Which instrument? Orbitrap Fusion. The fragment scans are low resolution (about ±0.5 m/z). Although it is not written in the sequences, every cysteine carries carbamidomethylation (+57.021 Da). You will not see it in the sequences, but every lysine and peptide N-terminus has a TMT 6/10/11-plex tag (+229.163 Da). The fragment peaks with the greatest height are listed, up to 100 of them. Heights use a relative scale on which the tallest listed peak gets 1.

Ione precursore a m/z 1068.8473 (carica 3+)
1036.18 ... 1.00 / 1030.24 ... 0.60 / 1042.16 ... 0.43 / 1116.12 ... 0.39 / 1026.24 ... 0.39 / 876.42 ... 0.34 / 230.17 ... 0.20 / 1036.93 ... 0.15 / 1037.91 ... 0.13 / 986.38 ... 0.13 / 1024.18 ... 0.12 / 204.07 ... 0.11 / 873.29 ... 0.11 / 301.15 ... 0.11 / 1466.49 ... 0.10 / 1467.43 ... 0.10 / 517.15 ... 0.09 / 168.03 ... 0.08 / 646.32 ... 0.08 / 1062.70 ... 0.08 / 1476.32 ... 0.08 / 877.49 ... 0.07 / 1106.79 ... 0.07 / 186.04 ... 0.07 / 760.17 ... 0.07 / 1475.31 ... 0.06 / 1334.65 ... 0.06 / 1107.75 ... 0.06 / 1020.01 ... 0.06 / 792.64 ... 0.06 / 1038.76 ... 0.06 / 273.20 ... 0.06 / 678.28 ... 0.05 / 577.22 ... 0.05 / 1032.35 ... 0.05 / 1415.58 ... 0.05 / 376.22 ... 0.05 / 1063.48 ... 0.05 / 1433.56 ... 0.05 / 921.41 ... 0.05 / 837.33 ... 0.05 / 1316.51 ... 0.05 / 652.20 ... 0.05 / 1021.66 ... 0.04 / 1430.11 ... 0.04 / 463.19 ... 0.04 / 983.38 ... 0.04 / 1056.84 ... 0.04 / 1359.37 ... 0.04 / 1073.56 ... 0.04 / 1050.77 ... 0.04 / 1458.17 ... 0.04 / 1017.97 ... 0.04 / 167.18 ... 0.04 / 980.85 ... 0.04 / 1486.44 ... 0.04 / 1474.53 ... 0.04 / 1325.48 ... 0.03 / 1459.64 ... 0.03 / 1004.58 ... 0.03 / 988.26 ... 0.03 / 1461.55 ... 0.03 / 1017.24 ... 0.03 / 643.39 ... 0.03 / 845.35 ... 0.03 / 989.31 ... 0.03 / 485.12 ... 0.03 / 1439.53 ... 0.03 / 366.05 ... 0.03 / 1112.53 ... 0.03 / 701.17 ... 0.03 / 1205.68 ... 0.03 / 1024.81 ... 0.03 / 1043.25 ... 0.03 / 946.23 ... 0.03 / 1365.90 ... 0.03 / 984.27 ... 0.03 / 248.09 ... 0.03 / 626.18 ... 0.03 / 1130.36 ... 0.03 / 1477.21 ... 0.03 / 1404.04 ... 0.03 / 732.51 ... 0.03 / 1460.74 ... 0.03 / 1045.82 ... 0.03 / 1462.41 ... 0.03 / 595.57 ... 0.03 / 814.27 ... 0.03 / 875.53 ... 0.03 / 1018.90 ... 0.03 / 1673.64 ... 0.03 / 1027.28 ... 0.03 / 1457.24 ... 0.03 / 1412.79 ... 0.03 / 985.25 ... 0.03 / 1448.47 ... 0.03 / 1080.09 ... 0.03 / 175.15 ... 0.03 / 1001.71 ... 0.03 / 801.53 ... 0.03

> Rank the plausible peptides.
1. ASEENLLSSSSVPSADRDSS(ph)PTTNSK [probable, 95%]

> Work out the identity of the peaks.
y(1) 376.22
y(2) 463.19
y(3) 577.22
y(4) 678.28
y(6) 876.42
y(8) 1130.36
b(1) 301.15
b(3) 517.15
b(4) 646.32
b(5) 760.17
b(6) 873.29
b(7) 986.38
b(8) 1073.56
b(11) 1334.65
b(12) 1433.56
y(7)-NH3 1026.24
y(8)-H3PO4 1032.35
y(10)-H3PO4++ 652.20
y(14)-H3PO4 1673.64
y(14)-H3PO4++ 837.33
b(11)-H2O 1316.51
b(20)-H3PO4++ 1116.12
a(1) 273.20
precursor-H3PO4+++ 1036.18
y(6) 13C 877.49
y(7)-NH3 13C 1027.28

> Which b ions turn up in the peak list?
b1, b3, b4, b5, b6, b7, b8, b11 and b12.